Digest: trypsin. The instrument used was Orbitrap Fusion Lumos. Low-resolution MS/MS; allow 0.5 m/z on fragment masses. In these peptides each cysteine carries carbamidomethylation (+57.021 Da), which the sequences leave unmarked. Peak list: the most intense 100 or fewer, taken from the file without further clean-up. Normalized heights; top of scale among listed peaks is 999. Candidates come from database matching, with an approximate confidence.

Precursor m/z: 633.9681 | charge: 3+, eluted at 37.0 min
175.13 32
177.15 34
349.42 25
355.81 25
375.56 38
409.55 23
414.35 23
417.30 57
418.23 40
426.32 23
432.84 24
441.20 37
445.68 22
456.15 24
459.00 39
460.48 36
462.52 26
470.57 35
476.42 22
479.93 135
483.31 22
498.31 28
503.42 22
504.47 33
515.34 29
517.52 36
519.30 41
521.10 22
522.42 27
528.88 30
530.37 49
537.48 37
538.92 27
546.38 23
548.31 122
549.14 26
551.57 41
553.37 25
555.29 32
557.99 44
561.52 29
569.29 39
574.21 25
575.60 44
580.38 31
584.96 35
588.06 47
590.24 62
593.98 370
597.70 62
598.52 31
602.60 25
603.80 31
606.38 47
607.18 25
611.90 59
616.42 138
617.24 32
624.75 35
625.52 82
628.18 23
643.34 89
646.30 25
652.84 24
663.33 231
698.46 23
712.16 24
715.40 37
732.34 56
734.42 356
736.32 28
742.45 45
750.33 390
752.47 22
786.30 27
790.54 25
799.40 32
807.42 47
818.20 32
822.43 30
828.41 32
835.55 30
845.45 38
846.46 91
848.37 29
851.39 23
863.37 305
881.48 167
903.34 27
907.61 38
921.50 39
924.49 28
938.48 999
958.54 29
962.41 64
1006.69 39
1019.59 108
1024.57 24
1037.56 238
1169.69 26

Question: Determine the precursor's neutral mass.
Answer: Neutral mass: 1898.882 Da; formula: (m/z − 1.00728) × 3.

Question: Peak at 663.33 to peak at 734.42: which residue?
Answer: The distance between the peaks is 71.09, which fits the residue mass of alanine (A), 71.04.

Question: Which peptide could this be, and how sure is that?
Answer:
- GYKGDNDLVGFADMLER	99%

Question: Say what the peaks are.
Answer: y3 417.30, y4 548.31, y5 663.33, y6 734.42, y7 881.48, y8 938.48, y9 1037.56, y9(2+) 519.30, b7 750.33, b9 962.41, b10 1019.59, b7-H2O 732.34, b8-NH3 846.46, b8 or b16(2+) 863.37, y4 isotope 549.14